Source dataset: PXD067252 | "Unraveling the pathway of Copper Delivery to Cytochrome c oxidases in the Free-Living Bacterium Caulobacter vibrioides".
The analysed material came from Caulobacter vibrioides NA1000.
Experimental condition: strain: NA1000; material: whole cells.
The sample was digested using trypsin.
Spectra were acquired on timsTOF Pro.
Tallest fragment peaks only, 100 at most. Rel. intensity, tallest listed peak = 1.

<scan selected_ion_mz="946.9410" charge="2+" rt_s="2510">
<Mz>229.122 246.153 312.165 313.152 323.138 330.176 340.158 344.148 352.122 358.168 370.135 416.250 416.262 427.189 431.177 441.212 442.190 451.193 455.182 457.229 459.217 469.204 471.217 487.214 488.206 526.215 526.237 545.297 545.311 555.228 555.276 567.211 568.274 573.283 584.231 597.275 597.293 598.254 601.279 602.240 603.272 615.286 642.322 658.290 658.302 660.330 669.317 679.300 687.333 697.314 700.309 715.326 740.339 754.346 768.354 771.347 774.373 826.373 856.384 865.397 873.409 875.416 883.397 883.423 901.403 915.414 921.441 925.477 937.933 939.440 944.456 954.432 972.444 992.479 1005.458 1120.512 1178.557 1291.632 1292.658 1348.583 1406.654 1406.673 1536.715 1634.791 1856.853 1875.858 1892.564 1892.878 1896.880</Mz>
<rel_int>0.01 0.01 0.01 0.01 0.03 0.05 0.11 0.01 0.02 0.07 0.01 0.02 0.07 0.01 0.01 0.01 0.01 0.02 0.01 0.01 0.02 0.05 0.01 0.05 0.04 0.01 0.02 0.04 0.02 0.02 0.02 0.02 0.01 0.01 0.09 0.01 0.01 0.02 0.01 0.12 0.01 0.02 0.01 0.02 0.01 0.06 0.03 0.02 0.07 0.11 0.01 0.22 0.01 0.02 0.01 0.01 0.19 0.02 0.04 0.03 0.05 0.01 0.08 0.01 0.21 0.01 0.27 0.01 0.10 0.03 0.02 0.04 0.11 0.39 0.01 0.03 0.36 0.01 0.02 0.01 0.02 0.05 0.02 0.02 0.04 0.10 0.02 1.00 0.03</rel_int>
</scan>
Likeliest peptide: GGGSVEDLWAFNDEGLAR
Match confidence: 0.99
Could also be: none close
Elemental formula: C82H121N23O29; Theoretical neutral mass: 1891.8701 Da; Precursor error: -1.4 ppm; Share of listed intensity explained: 79%; Protein match: Exodeoxyribonuclease 7 large subunit (xseA, B8GYM1); Stretches of unproven order: G1-S4, G15-L16, A17-R18
Marked peaks: 1892.878 -> parent | 992.479 -> y9 | 1178.557 -> y10 | 921.441 -> y8 | 715.326 -> b8 | 901.403 -> b9 | 774.373 -> y7 | 602.240 -> b7 | 972.444 -> b10 | 340.158 -> b5-H2O | 697.314 -> b8-H2O | 937.933 -> parent-H2O++ | 584.231 -> b7-H2O | 883.397 -> b9-H2O | 416.262 -> y4 | 687.333 -> a8 | 358.168 -> b5 | 660.330 -> y6 | 330.176 -> a5 | 469.204 -> b6-H2O | 487.214 -> b6 | 1406.673 -> y12 | 873.409 -> a9 | 954.432 -> b10-H2O | 545.311 -> y5 | 459.217 -> a6 | 1634.791 -> y14 | 246.153 -> y2 | 768.354 -> y13++ | 1291.632 -> y11 | 431.177 -> int SVED | 642.322 -> y6-H2O | 457.229 -> int VEDL | 1348.583 -> b13